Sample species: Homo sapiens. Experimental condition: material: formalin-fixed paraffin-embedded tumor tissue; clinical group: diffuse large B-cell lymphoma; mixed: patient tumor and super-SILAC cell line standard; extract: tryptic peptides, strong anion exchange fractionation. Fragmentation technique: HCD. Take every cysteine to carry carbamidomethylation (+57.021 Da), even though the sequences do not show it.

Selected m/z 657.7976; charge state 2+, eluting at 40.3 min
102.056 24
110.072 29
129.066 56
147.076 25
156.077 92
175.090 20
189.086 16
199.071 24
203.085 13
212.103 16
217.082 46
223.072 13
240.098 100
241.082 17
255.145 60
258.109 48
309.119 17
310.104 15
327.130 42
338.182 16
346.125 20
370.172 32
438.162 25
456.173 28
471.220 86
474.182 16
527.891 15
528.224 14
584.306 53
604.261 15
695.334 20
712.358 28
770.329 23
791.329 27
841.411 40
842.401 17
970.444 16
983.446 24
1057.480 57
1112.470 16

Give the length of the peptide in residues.
A total of 11 residues.

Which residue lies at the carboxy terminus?
The residue is histidine (H).

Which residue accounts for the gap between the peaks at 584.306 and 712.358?
Measured gap 128.052 versus residue mass 128.059: a match to glutamine (Q).

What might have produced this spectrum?
1. EQSEEQITDVH | very high

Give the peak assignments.
102.056 a1, 110.072 immonium H, 156.077 y1, 189.086 SE-CO internal, 199.071 SE-H2O internal, 217.082 SE internal, 240.098 b2-H2O, 241.082 b2-NH3, 255.145 y2, 258.109 b2, 327.130 b3-H2O, 346.125 SEE internal, 370.172 y3, 456.173 b4-H2O, 471.220 y4, 474.182 b4, 584.306 y5, 695.334 y6-NH3, 712.358 y6, 841.411 y7, 970.444 y8, 1057.480 y9